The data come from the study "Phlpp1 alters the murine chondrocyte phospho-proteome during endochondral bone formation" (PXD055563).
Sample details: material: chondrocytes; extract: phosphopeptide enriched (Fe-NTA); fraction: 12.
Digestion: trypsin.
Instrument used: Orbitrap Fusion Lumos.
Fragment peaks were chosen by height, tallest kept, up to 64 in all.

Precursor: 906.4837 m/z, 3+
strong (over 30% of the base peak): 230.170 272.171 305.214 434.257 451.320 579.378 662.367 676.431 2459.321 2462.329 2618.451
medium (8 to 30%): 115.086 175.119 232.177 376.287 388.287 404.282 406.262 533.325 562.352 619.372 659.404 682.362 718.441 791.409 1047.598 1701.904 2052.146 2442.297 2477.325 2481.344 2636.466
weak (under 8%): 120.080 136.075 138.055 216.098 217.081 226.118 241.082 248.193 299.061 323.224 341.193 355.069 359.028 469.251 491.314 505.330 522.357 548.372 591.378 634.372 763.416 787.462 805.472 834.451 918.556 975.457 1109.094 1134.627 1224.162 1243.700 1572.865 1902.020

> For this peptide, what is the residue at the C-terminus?
R, arginine.

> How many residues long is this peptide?
A total of 18 residues.

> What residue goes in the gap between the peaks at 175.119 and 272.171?
Observed 97.052, residue mass 97.053, matched to proline (P).

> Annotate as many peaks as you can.
272.171  y2+
305.214  intact tag
404.282  b1+
175.119  y1+
718.441  b4+
619.372  b3+
376.287  a1+
682.362  y6-H3PO4+
1701.904  y12-H3PO4+
1047.598  b7+
2052.146  b13+
1902.020  y14-H3PO4+
805.472  b5+
491.314  b2+
341.193  y3-H3PO4+
787.462  b5-H2O+
918.556  b6+
1134.627  b8+
1572.865  y11-H3PO4+
591.378  a3+
1243.700  y8-H3PO4+
469.251  y4-H3PO4+

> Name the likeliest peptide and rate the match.
[TMTpro]-VSQVSLESLEK[TMTpro]ENVQS[Phospho]PR
Confidence: firm